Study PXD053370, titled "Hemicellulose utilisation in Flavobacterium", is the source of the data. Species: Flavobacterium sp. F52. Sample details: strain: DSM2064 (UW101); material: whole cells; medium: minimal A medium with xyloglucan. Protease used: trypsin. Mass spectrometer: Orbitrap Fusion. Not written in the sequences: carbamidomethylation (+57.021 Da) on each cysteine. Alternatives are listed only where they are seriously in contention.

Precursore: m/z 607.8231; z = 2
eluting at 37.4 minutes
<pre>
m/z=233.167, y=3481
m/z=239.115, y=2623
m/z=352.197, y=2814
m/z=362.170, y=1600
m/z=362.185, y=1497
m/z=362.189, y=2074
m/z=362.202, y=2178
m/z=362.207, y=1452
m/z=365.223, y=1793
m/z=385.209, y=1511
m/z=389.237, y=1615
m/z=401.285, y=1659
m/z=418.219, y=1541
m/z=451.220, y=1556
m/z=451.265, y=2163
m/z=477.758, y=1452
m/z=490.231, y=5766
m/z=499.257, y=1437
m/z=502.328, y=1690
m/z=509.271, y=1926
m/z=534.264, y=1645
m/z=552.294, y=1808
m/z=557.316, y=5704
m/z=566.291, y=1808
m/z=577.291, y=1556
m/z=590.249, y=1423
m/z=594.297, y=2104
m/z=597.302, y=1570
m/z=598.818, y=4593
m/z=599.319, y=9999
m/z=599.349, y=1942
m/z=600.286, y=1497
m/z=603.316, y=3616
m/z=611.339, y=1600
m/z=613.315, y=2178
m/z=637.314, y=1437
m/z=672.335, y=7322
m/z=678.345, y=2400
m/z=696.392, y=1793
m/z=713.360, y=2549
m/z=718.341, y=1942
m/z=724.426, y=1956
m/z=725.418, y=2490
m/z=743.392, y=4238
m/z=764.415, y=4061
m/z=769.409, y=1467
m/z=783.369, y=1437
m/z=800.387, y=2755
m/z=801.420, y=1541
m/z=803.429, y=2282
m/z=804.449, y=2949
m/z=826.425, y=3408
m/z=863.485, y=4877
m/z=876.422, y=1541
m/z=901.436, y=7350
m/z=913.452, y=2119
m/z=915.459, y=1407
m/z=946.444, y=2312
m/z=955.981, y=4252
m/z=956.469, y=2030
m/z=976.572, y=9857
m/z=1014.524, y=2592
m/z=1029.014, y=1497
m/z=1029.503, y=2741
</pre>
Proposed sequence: SILTQYFNTK
Estimated probability: 99%
Runners-up: none close
Monoisotopic mass: 1213.6343 Da; Backbone bonds with an ion: 6 of 9; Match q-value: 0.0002
Labelled peaks: 362.202: y_3; 509.271: y_4; 672.335: y_5; 800.387: y_6; 901.436: y_7; 451.220: y_7++; 1014.524: y_8; 783.369: y_6-NH3; 499.257: y_8-NH3++; 598.818: precursor-H2O++; 599.319: precursor-NH3++
Probably mixed in: THLVDFLIEK (2+), giving 239.115: b_2; 352.197: b_3; 389.237: y_3; 451.265: b_4; 566.291: b_5; 713.360: b_6; 764.415: y_6; 863.485: y_7; 976.572: y_8